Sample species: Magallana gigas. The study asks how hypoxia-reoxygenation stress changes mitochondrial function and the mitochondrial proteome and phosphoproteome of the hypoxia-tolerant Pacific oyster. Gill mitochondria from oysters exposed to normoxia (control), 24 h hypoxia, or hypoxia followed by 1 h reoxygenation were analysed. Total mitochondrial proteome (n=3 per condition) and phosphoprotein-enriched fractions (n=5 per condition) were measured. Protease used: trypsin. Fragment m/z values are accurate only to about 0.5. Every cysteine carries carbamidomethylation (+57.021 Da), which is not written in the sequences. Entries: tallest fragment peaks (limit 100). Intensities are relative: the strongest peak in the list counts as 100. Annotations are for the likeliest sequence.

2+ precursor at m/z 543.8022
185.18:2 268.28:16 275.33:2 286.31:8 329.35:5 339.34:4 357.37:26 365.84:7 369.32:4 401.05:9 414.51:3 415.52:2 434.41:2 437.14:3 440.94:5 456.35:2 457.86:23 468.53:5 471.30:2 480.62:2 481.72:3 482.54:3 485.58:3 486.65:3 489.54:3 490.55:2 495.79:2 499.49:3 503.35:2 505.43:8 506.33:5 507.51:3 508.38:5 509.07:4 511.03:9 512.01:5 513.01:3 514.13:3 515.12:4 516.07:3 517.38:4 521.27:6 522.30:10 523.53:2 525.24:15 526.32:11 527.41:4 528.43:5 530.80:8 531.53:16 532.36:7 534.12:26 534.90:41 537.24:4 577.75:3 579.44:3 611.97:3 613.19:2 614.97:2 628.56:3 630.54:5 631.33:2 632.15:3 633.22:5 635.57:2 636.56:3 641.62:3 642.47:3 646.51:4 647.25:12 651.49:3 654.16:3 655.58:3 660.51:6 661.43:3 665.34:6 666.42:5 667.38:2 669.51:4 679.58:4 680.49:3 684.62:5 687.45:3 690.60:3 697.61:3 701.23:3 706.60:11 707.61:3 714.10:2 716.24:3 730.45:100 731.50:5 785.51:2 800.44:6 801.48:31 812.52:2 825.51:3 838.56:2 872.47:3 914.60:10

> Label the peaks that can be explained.
275.33 is y3, 730.45 is y7, 801.48 is y8, 914.60 is y9, 457.86 is y9++, 286.31 is b3, 357.37 is b4, 812.52 is b8, 268.28 is b3-H2O, 339.34 is b4-H2O, 534.90 is prec-H2O++, 731.50 is y7 13C

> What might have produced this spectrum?
ATIAPMVQGAK (confidence 98%)

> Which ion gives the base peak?
Identity of m/z 730.45: y7 - the last 7 residues (PMVQGAK), charge 1+.

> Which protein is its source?
Vinculin (CGI_10014632, K1P339), residues 712 to 722.

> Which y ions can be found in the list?
y3, y7, y8 and y9.